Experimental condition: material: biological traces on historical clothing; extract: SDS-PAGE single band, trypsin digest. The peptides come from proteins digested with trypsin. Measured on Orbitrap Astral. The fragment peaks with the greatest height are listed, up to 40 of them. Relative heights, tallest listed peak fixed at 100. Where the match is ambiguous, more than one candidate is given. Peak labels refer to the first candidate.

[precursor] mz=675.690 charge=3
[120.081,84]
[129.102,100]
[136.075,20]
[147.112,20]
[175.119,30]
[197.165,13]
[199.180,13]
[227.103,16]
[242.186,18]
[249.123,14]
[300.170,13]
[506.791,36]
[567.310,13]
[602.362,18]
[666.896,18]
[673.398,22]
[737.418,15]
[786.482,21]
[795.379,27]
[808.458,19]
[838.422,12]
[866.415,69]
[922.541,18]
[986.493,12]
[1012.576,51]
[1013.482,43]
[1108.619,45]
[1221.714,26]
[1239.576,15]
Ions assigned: 175.119 = y1, 602.362 = y5, 673.398 = y6, 786.482 = y7, 1012.576 = y9, 506.791 = y9 2+, 795.379 = b7, 866.415 = b8, 1013.482 = b9, 1239.576 = b11, 838.422 = a8, 227.103 = int. PE, 242.186 = int. LK, 120.081 = immonium F, 136.075 = immonium Y
Sequence: RFDAYAAAFPELAGELKR (prob. 0.90)
Molecular formula: C93H141N25O26 | Share of listed intensity explained: 59% | Bonds covered: 7 of 17 | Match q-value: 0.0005 | Observed mass: 2024.048 Da